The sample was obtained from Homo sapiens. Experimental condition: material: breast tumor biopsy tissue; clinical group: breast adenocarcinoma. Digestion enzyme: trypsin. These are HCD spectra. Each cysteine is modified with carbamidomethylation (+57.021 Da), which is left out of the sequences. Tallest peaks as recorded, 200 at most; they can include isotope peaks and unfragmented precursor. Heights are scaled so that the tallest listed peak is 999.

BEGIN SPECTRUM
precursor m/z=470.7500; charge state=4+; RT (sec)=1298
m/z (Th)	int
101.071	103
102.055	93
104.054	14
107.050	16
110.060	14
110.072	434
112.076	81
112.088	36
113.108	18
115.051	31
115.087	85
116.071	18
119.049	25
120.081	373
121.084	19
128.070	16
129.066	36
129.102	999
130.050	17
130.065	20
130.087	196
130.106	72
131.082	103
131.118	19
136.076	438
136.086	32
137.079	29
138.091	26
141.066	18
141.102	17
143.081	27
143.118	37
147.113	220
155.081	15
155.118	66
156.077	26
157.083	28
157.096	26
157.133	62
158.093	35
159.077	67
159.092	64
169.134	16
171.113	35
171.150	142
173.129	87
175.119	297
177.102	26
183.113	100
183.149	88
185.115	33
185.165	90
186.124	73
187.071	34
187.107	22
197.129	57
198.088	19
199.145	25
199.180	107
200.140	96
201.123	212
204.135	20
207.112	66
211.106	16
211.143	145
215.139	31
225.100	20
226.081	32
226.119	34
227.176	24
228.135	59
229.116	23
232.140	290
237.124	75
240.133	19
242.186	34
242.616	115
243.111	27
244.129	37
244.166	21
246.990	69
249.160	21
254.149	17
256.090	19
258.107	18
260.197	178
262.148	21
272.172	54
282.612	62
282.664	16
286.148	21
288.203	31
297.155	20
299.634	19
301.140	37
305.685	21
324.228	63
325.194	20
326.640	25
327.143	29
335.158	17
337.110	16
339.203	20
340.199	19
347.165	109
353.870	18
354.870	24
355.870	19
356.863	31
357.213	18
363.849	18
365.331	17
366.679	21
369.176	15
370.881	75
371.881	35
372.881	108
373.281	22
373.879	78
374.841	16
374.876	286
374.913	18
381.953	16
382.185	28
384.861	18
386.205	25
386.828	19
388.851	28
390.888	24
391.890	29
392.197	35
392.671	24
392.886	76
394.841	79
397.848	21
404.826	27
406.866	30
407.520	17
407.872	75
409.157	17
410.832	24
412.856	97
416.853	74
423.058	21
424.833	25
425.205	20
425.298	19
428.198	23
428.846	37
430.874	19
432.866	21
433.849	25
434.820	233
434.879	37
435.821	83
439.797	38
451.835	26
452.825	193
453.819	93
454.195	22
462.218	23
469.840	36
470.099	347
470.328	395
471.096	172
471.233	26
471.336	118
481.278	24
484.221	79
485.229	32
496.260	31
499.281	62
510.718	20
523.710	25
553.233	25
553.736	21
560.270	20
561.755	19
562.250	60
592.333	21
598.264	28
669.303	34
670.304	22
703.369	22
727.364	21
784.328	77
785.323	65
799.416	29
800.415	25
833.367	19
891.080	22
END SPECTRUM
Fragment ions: 175.119 y1 | 232.140 y2 | 347.165 y3 | 484.221 y4 | 242.616 y4^2 | 598.264 y5 | 299.634 y5^2 | 669.303 y6 | 335.158 y6^2 | 784.328 y7 | 392.671 y7^2 | 200.140 b2 | 386.205 b4 | 158.093 y1-NH3 | 326.640 y6-NH3^2 | 561.755 y10-NH3^2 | 183.113 b2-NH3 | 254.149 b3-NH3 | 369.176 b4-NH3 | 305.685 b6-NH3^2 | 101.071 imm(Q) | 110.072 imm(H) | 112.088 imm(R-NH3) | 327.143 y6-NH3^2 M+1 | 670.304 y6 M+1
Call: KAADKLIQNLDANHDGR picked at isotope +1 (confidence 0.90)
Mods: none; Theoretical neutral mass: 1877.9708 Da; Matched intensity: 17%; Bonds covered: 9 of 16; From protein: Protein S100-A16 (S100A16, Q96FQ6); Location: 57-73; Species: Homo sapiens; Neutral mass: 1878.971 Da (M+1 peak)